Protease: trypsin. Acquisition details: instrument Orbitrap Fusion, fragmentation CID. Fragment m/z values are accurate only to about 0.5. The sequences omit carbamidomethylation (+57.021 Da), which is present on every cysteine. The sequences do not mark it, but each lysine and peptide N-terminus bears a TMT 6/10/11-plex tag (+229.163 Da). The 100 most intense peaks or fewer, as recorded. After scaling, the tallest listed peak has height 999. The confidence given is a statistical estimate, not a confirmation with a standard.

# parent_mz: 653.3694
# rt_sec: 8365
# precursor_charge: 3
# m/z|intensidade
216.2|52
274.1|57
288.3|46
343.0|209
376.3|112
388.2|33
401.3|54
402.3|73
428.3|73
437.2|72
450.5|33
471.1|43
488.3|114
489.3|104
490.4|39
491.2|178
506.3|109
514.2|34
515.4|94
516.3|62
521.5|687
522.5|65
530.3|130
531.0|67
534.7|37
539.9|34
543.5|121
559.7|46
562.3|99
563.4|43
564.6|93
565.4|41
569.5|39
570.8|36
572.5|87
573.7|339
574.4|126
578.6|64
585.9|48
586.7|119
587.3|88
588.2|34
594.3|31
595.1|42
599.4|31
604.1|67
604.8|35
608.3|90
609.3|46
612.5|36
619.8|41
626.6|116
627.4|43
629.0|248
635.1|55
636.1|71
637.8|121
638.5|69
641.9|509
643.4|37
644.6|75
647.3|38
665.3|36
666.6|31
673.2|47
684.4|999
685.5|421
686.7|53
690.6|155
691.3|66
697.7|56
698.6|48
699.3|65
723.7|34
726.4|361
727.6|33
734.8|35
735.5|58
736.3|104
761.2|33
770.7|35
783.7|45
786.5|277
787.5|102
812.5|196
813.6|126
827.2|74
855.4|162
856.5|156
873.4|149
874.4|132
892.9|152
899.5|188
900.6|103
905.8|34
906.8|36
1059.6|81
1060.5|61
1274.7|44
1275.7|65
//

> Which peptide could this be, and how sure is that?
1. NLDTLSWSQPVSLLR [99%]

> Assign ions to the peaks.
288.3 = y2+, 401.3 = y3+, 488.3 = y4+, 587.3 = y5+, 684.4 = y6+, 343.0 = y6++, 812.5 = y7+, 899.5 = y8+, 543.5 = y9++, 586.7 = y10++, 643.4 = y11++, 786.5 = b5+, 873.4 = b6+, 1059.6 = b7+, 530.3 = b7++, 573.7 = b8++, 1274.7 = b9+, 637.8 = b9++, 736.3 = b11++, 892.9 = b14++, 855.4 = b6-H2O+, 521.5 = b7-H2O++, 629.0 = b9-H2O++, 588.2 = y5+ isotope, 685.5 = y6+ isotope, 787.5 = b5+ isotope, 813.6 = y7+ isotope, 900.6 = y8+ isotope, 1060.5 = b7+ isotope

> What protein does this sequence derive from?
Uncharacterized protein (PAPYR_7772, A0ABQ8UHE5), residues 782 to 796.